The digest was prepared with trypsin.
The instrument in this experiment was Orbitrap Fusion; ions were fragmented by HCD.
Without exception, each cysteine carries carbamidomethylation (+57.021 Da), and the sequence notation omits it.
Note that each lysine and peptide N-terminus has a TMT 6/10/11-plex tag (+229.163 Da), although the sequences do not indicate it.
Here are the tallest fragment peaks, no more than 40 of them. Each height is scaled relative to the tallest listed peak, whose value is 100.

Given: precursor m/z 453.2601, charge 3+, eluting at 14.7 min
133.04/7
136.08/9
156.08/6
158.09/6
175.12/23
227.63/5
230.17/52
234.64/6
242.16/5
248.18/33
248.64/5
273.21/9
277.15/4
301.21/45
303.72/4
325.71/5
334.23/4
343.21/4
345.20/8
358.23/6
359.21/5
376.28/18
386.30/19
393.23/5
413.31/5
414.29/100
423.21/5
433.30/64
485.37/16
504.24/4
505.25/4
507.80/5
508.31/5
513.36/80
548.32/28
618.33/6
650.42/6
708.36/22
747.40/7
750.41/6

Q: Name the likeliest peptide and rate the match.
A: AIVHCDGK
Certainty: confident, 99%

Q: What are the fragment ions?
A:
ion	m/z
immonium C(cam)	133.04
tag ion	230.17
a1	273.21
b1	301.21
b4(2+)	325.71
y1	376.28
a2	386.30
b2	414.29
y5(2+)	423.21
y2	433.30
a3	485.37
b3	513.36
y3	548.32
b4	650.42
y4	708.36

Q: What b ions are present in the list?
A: b1, b2, b3 and b4.

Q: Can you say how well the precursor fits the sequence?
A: The calculated m/z is 453.2603, so the error is -0.4 ppm.